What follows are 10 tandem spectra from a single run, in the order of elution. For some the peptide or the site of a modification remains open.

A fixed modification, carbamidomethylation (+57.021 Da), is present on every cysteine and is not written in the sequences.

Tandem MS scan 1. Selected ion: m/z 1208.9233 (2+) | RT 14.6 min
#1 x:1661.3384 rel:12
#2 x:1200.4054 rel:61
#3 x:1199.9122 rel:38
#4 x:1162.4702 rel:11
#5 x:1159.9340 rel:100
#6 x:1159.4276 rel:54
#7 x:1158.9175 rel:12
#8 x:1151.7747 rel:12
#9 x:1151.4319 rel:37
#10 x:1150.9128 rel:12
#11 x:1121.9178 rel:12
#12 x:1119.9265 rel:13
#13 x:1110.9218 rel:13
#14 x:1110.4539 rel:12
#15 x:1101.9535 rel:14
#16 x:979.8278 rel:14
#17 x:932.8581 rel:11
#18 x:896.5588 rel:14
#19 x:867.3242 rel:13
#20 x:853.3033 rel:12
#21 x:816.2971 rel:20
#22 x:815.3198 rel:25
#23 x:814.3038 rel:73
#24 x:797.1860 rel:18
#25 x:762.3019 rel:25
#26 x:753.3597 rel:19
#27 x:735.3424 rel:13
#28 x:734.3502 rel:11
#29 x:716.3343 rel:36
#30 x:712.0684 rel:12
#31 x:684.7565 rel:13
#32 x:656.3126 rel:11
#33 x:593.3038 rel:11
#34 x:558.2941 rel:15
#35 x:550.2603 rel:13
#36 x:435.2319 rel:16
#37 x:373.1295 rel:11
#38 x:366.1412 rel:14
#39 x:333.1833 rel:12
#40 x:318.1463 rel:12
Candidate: EEEAAGGEEESPDS[Phospho]S[Phospho]PHGEASR
Certainty: very weak, 35%
Not ruled out: EEEAAGGEEES[Phospho]PDSS[Phospho]PHGEASR, very weak, 20%; EEEAAGGEEES[Phospho]PDS[Phospho]SPHGEASR, very weak, 5%
Peak labels (top candidate):
parent-H3PO4^2 1159.9340
parent-NH3^2 1200.4054
parent-H2O^2 1199.9122
y7 753.3597
y18^2 979.8278
y7-H2O 735.3424
y3 333.1833
y6 656.3126

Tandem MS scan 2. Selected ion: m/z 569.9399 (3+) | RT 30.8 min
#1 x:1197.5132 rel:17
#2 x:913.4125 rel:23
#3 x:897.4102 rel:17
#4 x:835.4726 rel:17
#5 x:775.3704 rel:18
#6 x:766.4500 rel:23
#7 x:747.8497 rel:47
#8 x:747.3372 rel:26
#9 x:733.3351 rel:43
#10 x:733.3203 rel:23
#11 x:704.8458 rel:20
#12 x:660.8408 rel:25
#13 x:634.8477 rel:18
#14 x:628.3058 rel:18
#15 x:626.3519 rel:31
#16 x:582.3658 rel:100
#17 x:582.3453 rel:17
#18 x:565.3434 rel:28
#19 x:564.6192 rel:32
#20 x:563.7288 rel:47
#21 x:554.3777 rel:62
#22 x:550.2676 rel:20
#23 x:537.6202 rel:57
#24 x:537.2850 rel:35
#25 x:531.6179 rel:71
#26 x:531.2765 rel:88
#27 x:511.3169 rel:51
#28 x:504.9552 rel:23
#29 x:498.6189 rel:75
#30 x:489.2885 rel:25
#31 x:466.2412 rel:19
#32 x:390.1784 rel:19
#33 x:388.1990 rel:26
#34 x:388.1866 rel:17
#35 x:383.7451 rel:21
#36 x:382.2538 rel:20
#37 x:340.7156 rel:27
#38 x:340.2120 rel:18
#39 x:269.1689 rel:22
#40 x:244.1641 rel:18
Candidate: KRPSLPSS[Phospho]PS[Phospho]PGLPK
Certainty: very strong, 98%
PTMs: phosphorylation on S8 and phosphorylation on S10
Formula: C69H120N20O26P2
Organism: Homo sapiens
Peak labels:
b5 582.3658
parent-H3PO4^3 isotope 537.6202
y5 511.3169
y10^2 563.7288
parent-H3PO4^3 537.2850
b5-NH3 565.3434
b7 766.4500
b3 382.2538
b10-H3PO4^2 550.2676
y2 244.1641
y7 775.3704
b6^2 340.2120
y7^2 388.1866
b10 1197.5132
b8-H3PO4 835.4726

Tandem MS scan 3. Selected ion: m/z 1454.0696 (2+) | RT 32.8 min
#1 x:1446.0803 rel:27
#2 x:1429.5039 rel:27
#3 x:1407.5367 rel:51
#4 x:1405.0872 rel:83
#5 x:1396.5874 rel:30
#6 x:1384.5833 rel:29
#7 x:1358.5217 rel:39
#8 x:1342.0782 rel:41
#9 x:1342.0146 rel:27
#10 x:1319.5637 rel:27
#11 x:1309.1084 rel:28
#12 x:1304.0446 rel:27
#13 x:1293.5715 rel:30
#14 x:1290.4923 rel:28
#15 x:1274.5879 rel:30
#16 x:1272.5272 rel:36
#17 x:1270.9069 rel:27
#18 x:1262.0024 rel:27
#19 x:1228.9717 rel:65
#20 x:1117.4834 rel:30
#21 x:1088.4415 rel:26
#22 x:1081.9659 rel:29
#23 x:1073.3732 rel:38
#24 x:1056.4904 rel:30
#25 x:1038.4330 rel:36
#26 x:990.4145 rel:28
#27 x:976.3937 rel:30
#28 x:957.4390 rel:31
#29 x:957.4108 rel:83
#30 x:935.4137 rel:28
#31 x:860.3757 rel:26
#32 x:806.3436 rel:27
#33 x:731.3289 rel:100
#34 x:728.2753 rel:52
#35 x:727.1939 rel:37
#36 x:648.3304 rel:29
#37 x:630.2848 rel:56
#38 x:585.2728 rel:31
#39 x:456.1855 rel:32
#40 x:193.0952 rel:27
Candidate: ANTPDSDITEKTEDS[Phospho]S[Phospho]VPETPDNER
Certainty: strong, 85%
PTMs: phosphorylation on S15 and phosphorylation on S16
Formula: C110H177N31O57P2
Organism: Homo sapiens
Peak labels:
y6 731.3289
parent-H3PO4^2 1405.0872
y5 630.2848
y12-H3PO4 1407.5367
b24-NH3^2 1358.5217
y8 957.4390
y9 1056.4904
y22-H3PO4^2 1262.0024
y7 860.3757

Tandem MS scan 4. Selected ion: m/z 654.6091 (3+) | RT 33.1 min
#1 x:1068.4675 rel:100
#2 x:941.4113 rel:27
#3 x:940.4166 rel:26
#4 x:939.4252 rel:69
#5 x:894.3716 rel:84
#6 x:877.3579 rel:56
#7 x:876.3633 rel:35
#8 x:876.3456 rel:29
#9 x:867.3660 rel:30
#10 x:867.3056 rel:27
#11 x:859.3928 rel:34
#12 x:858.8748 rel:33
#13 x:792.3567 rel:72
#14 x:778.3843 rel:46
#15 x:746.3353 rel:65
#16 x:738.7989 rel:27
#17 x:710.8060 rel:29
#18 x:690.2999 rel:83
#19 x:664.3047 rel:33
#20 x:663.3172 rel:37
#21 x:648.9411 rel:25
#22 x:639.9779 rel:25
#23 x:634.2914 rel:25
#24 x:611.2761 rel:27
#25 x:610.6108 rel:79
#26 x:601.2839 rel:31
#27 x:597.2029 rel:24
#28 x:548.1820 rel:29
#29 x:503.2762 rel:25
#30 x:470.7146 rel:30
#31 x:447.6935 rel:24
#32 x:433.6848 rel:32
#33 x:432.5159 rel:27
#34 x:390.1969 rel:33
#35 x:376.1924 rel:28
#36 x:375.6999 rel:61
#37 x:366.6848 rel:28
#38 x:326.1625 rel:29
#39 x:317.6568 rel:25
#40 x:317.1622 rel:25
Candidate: EASRSS[Phospho]PVEFECINEK
Certainty: moderate, 65%
Not ruled out: EASRS[Phospho]SPVEFECINEK, very weak, 15%; EAS[Phospho]RSSPVEFECINEK, very weak, 10%
Organism: Homo sapiens
Peak labels (top candidate):
y8 1068.4675
b8 894.3716
y6 792.3567
y7 939.4252
b8-NH3 877.3579
y5 663.3172
b8-H2O 876.3633
b15-H3PO4^2 859.3928
y3 390.1969
b11-H3PO4^2 601.2839
y4 503.2762
parent-NH3^3 648.9411
b8^2 447.6935

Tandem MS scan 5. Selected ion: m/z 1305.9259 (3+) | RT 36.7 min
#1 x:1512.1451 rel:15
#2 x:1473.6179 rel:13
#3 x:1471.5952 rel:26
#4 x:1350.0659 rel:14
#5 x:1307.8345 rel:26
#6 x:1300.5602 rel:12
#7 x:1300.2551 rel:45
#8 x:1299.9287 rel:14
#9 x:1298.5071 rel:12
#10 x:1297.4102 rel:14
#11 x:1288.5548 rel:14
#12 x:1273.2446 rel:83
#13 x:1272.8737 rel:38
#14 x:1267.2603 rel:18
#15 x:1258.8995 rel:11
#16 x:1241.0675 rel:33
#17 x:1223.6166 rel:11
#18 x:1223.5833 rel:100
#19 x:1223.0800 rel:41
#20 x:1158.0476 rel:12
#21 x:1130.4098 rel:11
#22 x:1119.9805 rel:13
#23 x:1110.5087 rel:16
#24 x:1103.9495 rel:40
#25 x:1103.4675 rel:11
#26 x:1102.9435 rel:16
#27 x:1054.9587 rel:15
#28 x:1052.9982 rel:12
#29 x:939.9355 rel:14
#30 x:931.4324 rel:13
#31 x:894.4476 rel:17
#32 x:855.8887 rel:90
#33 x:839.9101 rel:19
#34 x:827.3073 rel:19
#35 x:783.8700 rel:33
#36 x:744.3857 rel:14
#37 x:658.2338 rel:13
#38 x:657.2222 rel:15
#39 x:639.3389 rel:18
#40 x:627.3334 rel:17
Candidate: SGSALLQSQS[Phospho]STEDPKDEPAELKPDSEDLSSQSSASK
Certainty: very weak, 15%
Not ruled out: S[Phospho]GSALLQSQSSTEDPKDEPAELKPDSEDLSSQSSASK, very weak, 15%; SGSALLQSQSS[Phospho]TEDPKDEPAELKPDSEDLSSQSSASK, very weak, 15%; SGSALLQSQSST[Phospho]EDPKDEPAELKPDSEDLSSQSSASK, very weak, 5%
Peak labels (top candidate):
y23^2 isotope 1223.5833
parent-H3PO4^3 1273.2446
parent-NH3^3 1300.2551
y23^2 1223.0800
b14 1471.5952
y16^2 839.9101
b7-H2O 639.3389
y9 894.4476
y21^2 1110.5087
b20^2 1054.9587
b8 744.3857
y18^2 939.9355
parent-H2O^3 1299.9287
y18-NH3^2 931.4324
y20^2 1052.9982

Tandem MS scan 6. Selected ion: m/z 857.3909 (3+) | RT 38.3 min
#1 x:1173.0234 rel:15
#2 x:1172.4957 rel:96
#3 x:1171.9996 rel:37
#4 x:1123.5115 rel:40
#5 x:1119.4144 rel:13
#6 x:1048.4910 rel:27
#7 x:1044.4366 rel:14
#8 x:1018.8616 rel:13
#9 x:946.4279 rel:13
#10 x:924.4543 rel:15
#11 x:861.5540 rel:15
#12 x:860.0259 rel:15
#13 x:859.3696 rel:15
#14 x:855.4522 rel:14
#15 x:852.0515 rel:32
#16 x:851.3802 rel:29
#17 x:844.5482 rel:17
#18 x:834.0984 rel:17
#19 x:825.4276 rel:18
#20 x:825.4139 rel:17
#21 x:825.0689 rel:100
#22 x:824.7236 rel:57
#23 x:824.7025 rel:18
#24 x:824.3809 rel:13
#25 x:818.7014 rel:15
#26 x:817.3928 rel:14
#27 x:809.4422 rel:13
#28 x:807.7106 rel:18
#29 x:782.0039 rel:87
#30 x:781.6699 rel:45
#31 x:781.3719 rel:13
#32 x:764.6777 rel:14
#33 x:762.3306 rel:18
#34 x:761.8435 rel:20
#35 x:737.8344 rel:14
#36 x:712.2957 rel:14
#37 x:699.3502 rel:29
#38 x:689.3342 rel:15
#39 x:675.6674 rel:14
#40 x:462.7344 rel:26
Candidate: KVPSEASFSDVHLEEGES[Phospho]NSLTK
Certainty: weak, 50%
Not ruled out: KVPSEASFSDVHLEEGESNS[Phospho]LTK, very weak, 30%; KVPSEASFSDVHLEEGESNSLT[Phospho]K, very weak, 10%
Organism: Homo sapiens
Peak labels (top candidate):
y21^2 isotope 1172.4957
y21^3 isotope 782.0039
parent-H3PO4^3 824.7236
y21^3 781.6699
y21^2 1171.9996
b13^2 699.3502
parent-H2O^3 851.3802
b10 1048.4910
y13^2 761.8435
y9 1044.4366
y8-H3PO4 817.3928
y12^2 712.2957

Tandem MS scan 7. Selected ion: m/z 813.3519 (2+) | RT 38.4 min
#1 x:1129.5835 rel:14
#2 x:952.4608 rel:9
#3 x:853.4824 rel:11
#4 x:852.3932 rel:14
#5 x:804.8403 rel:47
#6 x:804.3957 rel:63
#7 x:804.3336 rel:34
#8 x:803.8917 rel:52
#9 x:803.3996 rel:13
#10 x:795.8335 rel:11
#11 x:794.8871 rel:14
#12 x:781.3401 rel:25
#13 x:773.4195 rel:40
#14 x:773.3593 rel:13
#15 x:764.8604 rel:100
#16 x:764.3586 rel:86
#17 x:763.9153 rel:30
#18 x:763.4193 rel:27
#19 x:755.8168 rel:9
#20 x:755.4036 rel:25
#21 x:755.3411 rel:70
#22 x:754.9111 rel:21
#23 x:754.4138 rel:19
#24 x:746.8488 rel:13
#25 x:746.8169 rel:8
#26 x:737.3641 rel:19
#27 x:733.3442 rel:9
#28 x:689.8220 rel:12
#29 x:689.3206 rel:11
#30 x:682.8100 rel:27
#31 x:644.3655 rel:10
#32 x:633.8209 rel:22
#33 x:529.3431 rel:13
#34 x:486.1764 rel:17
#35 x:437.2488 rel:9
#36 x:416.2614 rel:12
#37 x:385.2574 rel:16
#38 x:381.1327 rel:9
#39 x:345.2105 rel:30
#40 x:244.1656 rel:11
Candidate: CTHSS[Phospho]SIEDLALGR
Certainty: moderate, 70%
Not ruled out: CTHSSS[Phospho]IEDLALGR, very weak, 30%
Organism: Homo sapiens
Peak labels (top candidate):
parent-H3PO4^2 isotope 764.8604
parent-H3PO4^2 764.3586
parent-NH3^2 804.8403
y7 773.4195
parent-H2O^2 804.3336
y12^2 682.8100
y7-H2O 755.4036
y12-H3PO4^2 633.8209
b4 486.1764
y11-H3PO4 1129.5835
y5 529.3431
y4 416.2614
y6 644.3655
b3-H2O 381.1327
y13^2 733.3442

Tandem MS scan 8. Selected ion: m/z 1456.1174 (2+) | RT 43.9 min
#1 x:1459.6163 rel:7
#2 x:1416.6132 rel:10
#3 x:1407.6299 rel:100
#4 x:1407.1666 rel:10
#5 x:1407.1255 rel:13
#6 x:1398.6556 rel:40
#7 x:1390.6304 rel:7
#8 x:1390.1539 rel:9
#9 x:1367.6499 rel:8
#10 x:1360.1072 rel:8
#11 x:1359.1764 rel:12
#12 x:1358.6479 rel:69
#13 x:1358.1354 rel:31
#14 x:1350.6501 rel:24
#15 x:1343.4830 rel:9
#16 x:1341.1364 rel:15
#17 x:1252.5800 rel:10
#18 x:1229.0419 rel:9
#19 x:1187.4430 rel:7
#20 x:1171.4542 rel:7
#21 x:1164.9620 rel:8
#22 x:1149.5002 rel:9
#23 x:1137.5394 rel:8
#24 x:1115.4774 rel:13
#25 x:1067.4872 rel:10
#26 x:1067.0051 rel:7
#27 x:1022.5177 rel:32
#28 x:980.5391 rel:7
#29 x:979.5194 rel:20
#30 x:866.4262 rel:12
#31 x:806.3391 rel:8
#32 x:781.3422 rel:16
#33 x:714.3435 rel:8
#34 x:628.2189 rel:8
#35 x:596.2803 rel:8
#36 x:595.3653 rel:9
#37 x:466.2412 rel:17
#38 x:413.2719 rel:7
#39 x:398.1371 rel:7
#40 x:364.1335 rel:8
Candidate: GSVILDSGHLS[Phospho]TASSS[Phospho]DDLKGEEGSFR
Certainty: very weak, 15%
Not ruled out: GSVILDSGHLSTAS[Phospho]SS[Phospho]DDLKGEEGSFR, very weak, 10%; GSVILDSGHLS[Phospho]TAS[Phospho]SSDDLKGEEGSFR, very weak, 10%; GSVILDSGHLSTASS[Phospho]S[Phospho]DDLKGEEGSFR, very weak, 10%
Peak labels (top candidate):
y9 1022.5177
b10 979.5194
y4 466.2412
y7 781.3422
parent-H3PO4^2 1407.1255
b9 866.4262
y11 1252.5800
y23-H3PO4^2 1229.0419
y10 1137.5394
internal SVIL 413.2719

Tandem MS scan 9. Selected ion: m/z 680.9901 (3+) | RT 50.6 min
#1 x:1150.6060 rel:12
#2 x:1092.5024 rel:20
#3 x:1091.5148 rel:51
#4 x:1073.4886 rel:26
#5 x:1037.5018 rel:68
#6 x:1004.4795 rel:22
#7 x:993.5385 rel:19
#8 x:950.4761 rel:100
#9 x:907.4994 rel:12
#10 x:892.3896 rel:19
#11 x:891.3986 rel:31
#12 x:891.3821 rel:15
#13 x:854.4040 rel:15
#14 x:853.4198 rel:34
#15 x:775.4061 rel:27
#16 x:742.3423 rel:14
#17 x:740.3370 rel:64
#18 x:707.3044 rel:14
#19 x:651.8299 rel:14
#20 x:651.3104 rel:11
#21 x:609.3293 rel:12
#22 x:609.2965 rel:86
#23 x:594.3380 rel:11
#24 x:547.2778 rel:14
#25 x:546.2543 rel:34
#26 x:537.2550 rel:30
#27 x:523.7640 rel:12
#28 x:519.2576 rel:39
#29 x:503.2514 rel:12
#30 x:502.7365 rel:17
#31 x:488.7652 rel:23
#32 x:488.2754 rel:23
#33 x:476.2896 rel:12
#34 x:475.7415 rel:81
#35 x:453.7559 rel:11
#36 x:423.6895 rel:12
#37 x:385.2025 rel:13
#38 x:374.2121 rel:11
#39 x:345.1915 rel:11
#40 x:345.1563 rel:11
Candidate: LGGKPSS[Phospho]PSLSPLMGFGSNK
Certainty: moderate, 65%
Not ruled out: LGGKPS[Phospho]SPSLSPLMGFGSNK, very weak, 25%
Organism: Homo sapiens
Peak labels (top candidate):
y9 950.4761
y6 609.2965
y9^2 475.7415
y10 1037.5018
y7 740.3370
b11 1091.5148
y10^2 519.2576
y8 853.4198
b11^2 546.2543
b9 891.3986
b11-H2O^2 537.2550
b11-H2O 1073.4886
b10 1004.4795
b11-H3PO4 993.5385
b10^2 502.7365
y14-H2O^2 742.3423
b7 707.3044
b7-H3PO4 609.3293
y11 1150.6060
b7-H2O^2 345.1563
b10-H3PO4^2 453.7559

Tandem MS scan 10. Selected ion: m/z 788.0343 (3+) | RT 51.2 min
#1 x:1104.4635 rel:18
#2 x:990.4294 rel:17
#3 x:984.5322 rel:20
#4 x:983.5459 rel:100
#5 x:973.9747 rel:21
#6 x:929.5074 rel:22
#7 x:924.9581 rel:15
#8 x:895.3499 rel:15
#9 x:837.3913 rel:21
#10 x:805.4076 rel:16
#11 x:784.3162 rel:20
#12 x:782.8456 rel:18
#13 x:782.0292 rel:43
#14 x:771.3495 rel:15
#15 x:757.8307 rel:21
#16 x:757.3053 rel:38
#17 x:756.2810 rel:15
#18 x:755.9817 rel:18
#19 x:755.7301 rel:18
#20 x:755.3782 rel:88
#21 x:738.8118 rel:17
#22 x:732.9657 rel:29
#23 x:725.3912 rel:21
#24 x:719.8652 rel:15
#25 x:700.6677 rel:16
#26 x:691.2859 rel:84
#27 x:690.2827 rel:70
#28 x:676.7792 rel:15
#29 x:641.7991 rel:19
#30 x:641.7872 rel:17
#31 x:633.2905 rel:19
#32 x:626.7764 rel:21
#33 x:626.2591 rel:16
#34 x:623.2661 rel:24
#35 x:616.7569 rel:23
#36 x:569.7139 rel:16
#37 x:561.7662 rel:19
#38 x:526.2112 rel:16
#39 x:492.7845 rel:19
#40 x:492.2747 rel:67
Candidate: TWKGSDHSAS[Phospho]LEPGELAELVR
Certainty: very weak, 20%
Not ruled out: TWKGS[Phospho]DHSASLEPGELAELVR, very weak, 20%; TWKGSDHS[Phospho]ASLEPGELAELVR, very weak, 15%
Peak labels (top candidate):
y9 983.5459
parent-H3PO4^3 755.3782
b12^2 690.2827
y9^2 492.2747
parent-H2O^3 782.0292
b11-H2O^2 616.7569
b15-H3PO4^2 782.8456
b13^2 738.8118
y18-H3PO4^2 924.9581

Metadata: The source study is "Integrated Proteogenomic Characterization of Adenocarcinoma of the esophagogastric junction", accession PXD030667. Species sampled: Homo sapiens. Protease used: trypsin. The experiment used autoflex as its mass spectrometer.